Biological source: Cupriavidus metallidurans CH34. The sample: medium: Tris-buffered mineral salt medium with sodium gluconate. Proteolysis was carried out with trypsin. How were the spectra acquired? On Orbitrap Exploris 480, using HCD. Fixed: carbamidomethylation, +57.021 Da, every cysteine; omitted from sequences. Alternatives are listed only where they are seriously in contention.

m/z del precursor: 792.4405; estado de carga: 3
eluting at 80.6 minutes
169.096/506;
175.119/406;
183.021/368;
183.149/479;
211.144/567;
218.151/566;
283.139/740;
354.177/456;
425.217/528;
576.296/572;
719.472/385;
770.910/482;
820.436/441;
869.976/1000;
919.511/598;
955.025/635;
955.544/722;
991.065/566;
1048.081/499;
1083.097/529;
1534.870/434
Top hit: LPANAAVVVENRPGAGGIIGTEAAK
Est. probability: 90%
Alternatives: n/a
Mods: none; Theoretical neutral mass: 2374.2969 Da; Bonds covered: 8 of 24; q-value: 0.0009; Protein match: Extra-cytoplasmic solute receptor (bug, Q1LFG7); Order not shown by the fragments: L1-P2, A3-A5, E10-I19, G20-A23, A24-K25
Peak assignments:
* 869.98 = y18++
* 283.14 = int(PAN)
* 955.03 = y20++
* 919.51 = y19++
* 576.30 = y6
* 211.14 = b2
* 218.15 = y2
* 1083.10 = y23++
* 425.22 = int(PANAA)
* 169.10 = int(PA)
* 770.91 = y16++
* 183.15 = a2
* 354.18 = int(PANA)
* 820.44 = y17++